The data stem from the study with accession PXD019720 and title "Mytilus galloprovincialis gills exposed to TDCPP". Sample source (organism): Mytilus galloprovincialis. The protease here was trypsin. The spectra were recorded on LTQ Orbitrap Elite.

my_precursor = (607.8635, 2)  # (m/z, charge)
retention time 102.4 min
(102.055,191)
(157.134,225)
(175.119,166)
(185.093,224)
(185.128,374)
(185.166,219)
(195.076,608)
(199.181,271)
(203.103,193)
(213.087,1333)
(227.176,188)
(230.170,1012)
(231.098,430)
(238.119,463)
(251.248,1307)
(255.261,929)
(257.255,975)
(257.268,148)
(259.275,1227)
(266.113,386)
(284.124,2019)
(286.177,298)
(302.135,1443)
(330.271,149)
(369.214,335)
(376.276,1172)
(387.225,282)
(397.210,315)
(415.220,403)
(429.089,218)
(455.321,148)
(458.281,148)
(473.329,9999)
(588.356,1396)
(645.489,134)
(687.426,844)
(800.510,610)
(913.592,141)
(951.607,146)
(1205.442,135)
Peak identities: 376.276 [y1 +K[TMT6plex]], 473.329 [y2 +P], 588.356 [y3 +D], 687.426 [y4 +V], 800.510 [y5 +L], 913.592 [y6 +L], 231.098 [b2 +ET], 302.135 [b3 +A], 415.220 [b4 +L], 455.321 [y2-H2O], 213.087 [b2-H2O], 284.124 [b3-H2O], 397.210 [b4-H2O], 102.055 [a1], 203.103 [a2], 387.225 [a4], 157.134 [internal-AL-CO], 185.128 [internal-AL], 199.181 [internal-LL-CO], 227.176 [internal-LL], 286.177 [internal-TAL], 230.170 [tag ion]
Best match: ETALLVDPK[TMT6plex] (prob. 0.99)
Chemical formula: C52[13C]4H96N11[15N]O17
Monoisotopic mass: 1213.7121 Da
Explained intensity: 75%
Bond coverage: 7 of 8
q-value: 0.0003
Species: Mytilus galloprovincialis
Observed mass: 1213.712 Da